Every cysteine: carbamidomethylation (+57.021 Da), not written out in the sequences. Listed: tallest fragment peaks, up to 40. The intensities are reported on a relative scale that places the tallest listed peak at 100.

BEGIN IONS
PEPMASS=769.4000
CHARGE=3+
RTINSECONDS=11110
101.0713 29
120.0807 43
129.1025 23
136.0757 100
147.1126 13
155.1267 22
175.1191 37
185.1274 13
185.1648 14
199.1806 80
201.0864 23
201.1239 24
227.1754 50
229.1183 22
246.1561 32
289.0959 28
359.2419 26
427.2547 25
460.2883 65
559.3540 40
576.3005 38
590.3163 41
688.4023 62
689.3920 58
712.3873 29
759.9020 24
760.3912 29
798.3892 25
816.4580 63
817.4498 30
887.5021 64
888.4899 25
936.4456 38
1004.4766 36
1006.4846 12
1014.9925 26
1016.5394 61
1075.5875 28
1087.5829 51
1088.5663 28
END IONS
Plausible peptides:
- LIEAYVIQCQAEAQEVTIAR as its M+1 isotope, 0.85
- something else, 0.15
Mods: only the fixed ones; Elemental formula: C100H165N27O33S; Monoisotopic mass: 2304.1784 Da; Bond coverage: 14 of 19; Organism: Homo sapiens; Stretches of unproven order: E3-A4, I7-Q10
Annotated peaks: 101.07 imm Q | 136.08 imm Y | 175.12 y(1) | 185.13 internal IA | 199.18 a(2) | 201.09 internal EA | 201.12 internal VT | 227.18 b(2) | 229.12 internal EV | 246.16 y(2) | 289.10 internal QC | 359.24 y(3) | 427.25 b(4) | 460.29 y(4) | 559.35 y(5) | 590.32 b(5) | 688.40 y(6) | 689.39 b(6) | 816.46 y(7) | 887.50 y(8) | 1016.54 y(9) | 1087.58 y(10)

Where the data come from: The sample originates from Homo sapiens. Tissue lysates mixed with a heavy-labelled super-SILAC cell line mix, digested, mostly fractionated (e.g. into several fractions per sample) or run single-shot; LC-MS/MS on a Q Exactive. The protein sample was treated with trypsin for digestion. Fragmentation technique: HCD.